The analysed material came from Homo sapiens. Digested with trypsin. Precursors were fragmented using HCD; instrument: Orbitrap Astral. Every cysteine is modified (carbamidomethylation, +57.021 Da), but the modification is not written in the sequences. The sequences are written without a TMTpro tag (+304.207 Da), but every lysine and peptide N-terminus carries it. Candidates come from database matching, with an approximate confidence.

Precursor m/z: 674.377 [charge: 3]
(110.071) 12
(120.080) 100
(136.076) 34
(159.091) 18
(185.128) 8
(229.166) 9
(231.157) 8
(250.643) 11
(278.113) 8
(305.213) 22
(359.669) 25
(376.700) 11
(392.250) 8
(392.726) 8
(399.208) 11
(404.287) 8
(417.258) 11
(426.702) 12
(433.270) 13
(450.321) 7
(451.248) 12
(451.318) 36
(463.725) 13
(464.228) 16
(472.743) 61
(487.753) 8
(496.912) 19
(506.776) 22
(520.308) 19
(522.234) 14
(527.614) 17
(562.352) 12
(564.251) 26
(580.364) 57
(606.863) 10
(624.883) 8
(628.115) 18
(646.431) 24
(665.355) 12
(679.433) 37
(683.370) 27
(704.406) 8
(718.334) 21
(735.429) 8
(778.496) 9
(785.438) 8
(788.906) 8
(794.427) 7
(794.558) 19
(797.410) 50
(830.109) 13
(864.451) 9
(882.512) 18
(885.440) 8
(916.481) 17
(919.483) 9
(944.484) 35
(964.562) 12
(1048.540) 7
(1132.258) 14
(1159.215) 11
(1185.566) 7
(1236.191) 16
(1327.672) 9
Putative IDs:
1. SQYNFIADVVEK	99%
Modifications: only the fixed ones | Molecular formula: C80[13C]14H147N17[15N]4O27 | Intensity explained: 43% | Bonds covered: 10 of 11 | Protein: Serine protease HTRA2, mitochondrial (HTRA2, O43464) | Protein positions: 145-156 | Taxon: Homo sapiens | Order taken from the database: A7-D8
Labelled peaks:
120.080 imm F
136.076 imm Y
305.213 cleaved tag
392.250 b1
451.318 y1
520.308 b2
562.352 y2-H2O
580.364 y2
665.355 b3-H2O
679.433 y3
683.370 b3
778.496 y4
797.410 b4
916.481 a5
944.484 b5
964.562 y6